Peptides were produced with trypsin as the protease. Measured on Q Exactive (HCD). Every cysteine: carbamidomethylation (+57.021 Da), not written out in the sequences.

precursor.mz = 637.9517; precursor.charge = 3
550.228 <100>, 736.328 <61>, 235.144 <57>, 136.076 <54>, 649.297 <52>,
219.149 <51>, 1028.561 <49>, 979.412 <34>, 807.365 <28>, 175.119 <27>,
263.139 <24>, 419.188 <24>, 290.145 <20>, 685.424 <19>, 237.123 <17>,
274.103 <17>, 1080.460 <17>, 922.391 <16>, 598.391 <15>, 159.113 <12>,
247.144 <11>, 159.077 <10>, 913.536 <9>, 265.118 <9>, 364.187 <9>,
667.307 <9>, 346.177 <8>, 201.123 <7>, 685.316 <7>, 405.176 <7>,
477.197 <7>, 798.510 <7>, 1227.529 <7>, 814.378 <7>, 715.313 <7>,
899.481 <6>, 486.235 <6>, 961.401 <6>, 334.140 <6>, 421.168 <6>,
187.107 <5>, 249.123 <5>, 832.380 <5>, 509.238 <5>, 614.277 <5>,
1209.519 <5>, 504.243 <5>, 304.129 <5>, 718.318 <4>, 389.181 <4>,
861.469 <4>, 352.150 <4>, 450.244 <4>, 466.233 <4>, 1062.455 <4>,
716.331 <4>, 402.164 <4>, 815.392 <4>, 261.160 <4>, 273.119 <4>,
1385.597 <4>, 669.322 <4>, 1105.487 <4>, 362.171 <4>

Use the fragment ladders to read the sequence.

The precursor is at m/z 637.9517, its charge is 3+, and its neutral mass is 1910.833 Da.

y-ion series, C-terminus onward, starting at 19.018 (water plus a proton):
y1 175.119: +156.101 = R
y2 290.145: +115.026 = D
y3 419.188: +129.043 = E
y4 550.228: +131.040 = M
y5 649.297: +99.069 = V
y6 736.328: +87.031 = S
y7 807.365: +71.037 = A
y8 922.391: +115.026 = D
y9 979.412: +57.021 = G
y10 1080.460: +101.048 = T
y11 1227.529: +147.069 = F
y13 1385.597: +158.068 = a gap, perhaps A + S, or G + T
The gap from the last y ion to the whole peptide (MH+) is 526.24, which corresponds to an unread stretch

b ions: N-terminus first, starting mass one proton (1.007):
b2 263.139: +262.132 = a gap, perhaps V + Y
b3 364.187: +101.048 = T
b5 614.277: +250.090 = a gap, perhaps S + Y
b6 685.316: +71.039 = A
b7 832.380: +147.064 = F
b ion 1105.487: +273.107 = a gap, perhaps C(+57.02) + L/I, or S + W

The complement of y 1385.597 lies 163.06 from b 364.187: Y
The complement of y 1385.597 lies 87.03 from b 614.277: S

What the steps support is <gap 262.132>TYSAFTGDASVMEDR; they leave the rest open.

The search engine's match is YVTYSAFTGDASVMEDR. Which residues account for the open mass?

Gap 262.132 -> YV (262.132)
The peptide's calculated mass is 1910.836 Da.

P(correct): 99%
Fragment assignments: 550.228: y4; 736.328: y6; 235.144: a2; 136.076: imm. Y; 649.297: y5; 979.412: y9; 807.365: y7; 175.119: y1; 263.139: b2; 419.188: y3; 290.145: y2; 237.123: int TY-CO; 274.103: int TGD; 1080.460: y10; 922.391: y8; 159.113: int SV-CO; 159.077: int SA; 265.118: int TY; 364.187: b3; 667.307: b6-H2O; 346.177: b3-H2O; 201.123: int VT; 685.316: b6; 1227.529: y11; 814.378: b7-H2O; 961.401: y9-H2O; 334.140: int TYS-H2O; 421.168: int FTGD; 187.107: int SV; 249.123: int FT; 832.380: b7; 509.238: b4-H2O; 614.277: b5; 1209.519: y11-H2O; 718.318: y6-H2O; 352.150: int TYS; 1062.455: y10-H2O; 402.164: y3-NH3; 273.119: y2-NH3; 1385.597: y13; 1105.487: b10